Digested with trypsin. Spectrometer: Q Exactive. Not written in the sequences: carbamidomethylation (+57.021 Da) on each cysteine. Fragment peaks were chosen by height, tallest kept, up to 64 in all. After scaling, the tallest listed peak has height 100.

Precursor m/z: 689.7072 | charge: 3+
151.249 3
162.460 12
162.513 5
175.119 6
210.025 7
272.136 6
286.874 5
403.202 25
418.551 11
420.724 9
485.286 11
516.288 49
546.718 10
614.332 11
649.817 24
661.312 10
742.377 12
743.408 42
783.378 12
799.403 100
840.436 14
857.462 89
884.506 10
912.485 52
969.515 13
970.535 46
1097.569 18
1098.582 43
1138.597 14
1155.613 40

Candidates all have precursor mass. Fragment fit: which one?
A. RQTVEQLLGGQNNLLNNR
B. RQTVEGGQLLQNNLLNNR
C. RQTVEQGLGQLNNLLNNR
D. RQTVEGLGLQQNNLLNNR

C, RQTVEQGLGQLNNLLNNR.

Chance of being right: 0.99
Fragment matches: 175.119 y1, 403.202 y3, 516.288 y4, 743.408 y6, 857.462 y7, 970.535 y8, 1098.582 y9, 1155.613 y10, 485.286 b4, 614.332 b5, 742.377 b6, 799.403 b7, 912.485 b8, 969.515 b9, 1097.569 b10, 272.136 y2-NH3, 840.436 y7-NH3, 420.724 y7-NH3²⁺, 1138.597 y10-NH3